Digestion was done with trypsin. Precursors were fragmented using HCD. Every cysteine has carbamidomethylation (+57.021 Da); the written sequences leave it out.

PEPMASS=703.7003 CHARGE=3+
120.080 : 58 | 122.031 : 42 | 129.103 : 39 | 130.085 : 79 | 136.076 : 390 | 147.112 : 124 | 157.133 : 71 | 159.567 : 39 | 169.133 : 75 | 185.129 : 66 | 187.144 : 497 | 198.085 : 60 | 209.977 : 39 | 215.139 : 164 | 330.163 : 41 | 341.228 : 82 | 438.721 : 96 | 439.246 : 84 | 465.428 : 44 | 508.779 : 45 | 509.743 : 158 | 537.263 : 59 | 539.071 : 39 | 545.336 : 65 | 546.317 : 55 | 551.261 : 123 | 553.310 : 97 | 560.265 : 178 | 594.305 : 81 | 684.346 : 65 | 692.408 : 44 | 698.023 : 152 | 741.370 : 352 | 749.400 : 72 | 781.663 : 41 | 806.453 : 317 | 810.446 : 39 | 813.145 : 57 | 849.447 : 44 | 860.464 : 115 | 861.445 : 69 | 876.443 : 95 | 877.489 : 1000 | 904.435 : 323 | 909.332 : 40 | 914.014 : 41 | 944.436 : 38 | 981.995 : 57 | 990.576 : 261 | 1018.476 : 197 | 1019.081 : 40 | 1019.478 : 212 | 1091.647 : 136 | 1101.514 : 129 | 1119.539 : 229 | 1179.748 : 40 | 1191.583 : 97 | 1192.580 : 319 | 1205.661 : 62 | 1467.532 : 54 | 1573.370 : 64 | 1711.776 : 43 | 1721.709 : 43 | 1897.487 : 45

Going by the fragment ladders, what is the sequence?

Charge 3+ and m/z 703.7003 put the neutral mass of the precursor at 2108.079 Da.

y series from the C-terminal end, starting value H2O + H+ (19.018):
y1 147.112: +128.094 = K
y? 545.336: +398.224 = residues left unassigned
y? 692.408: +147.072 = F
y? 806.453: +114.045 = N
y? 877.489: +71.036 = A
y? 990.576: +113.087 = L/I
y? 1205.661: +215.085 = a gap that could be N + T, or Q + S
Gap between the last y ion and the whole peptide (MH+): 903.43 = residues left unassigned

Start at 1.007 (a proton) and follow the b series from the N-terminus:
b2 185.129: +184.122 = a gap that could be A + L/I
b3 341.228: +156.099 = R
b5 553.310: +212.082 = a gap that could be D + P
b6 684.346: +131.036 = M
b7 741.370: +57.024 = G
b8 904.435: +163.065 = Y
b9 1018.476: +114.041 = N
b10 1119.539: +101.063 = T

What the steps support is <184.122>R<212.082>MGYNTLANF<398.224>K; they leave the rest open. Leu and Ile weigh the same, so both are written L.

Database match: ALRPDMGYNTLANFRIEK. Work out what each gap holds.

184.122: AL, 184.121 by calculation
212.082: PD, 212.080 by calculation
398.224: RIE, 398.228 by calculation
Its calculated mass is 2108.084 Da, and the precursor gives 2108.079.

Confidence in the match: 0.99
Peak identities: immonium F 120.080, y1-H2O 129.103, y1-NH3 130.085, immonium Y 136.076, y1 147.112, a2 157.133, b2 185.129, int(TL-CO) 187.144, int(TL) 215.139, b3 341.228, y7^2 439.246, b9^2 509.743, y4 545.336, y9^2 546.317, b10-H2O^2 551.261, b5 553.310, b10^2 560.265, b6 684.346, y5 692.408, precursor-NH3^3 698.023, b7 741.370, y6 806.453, y7-NH3 860.464, a8 876.443, y7 877.489, b8 904.435, b17^2 981.995, y8 990.576, b9 1018.476, b9+i 1019.478, b10-H2O 1101.514, b10 1119.539, y10 1205.661